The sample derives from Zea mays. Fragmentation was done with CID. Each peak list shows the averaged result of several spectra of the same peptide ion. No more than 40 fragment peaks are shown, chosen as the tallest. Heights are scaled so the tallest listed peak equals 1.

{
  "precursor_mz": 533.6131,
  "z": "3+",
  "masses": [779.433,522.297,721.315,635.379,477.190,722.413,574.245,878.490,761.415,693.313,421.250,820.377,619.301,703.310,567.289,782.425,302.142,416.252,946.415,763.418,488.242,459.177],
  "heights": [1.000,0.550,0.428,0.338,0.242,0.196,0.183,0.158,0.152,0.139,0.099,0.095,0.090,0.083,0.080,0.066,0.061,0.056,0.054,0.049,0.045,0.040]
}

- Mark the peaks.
  421.250 is y3, 522.297 is y4, 635.379 is y5, 722.413 is y6, 779.433 is y7, 878.490 is y8, 477.190 is b4, 574.245 is b5, 721.315 is b6, 820.377 is b7, 761.415 is y7-H2O, 459.177 is b4-H2O, 703.310 is b6-H2O, 946.415 is b9-H2O, 693.313 is a6, 488.242 is int PFVGS

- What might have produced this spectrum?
  IM[Oxidation]TDPFVGSLTFVR [confident]

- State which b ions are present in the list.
  b4, b5, b6 and b7.

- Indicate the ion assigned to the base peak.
  The identity of the m/z 779.433 peak is y7: the last 7 residues (GSLTFVR), charge 1+.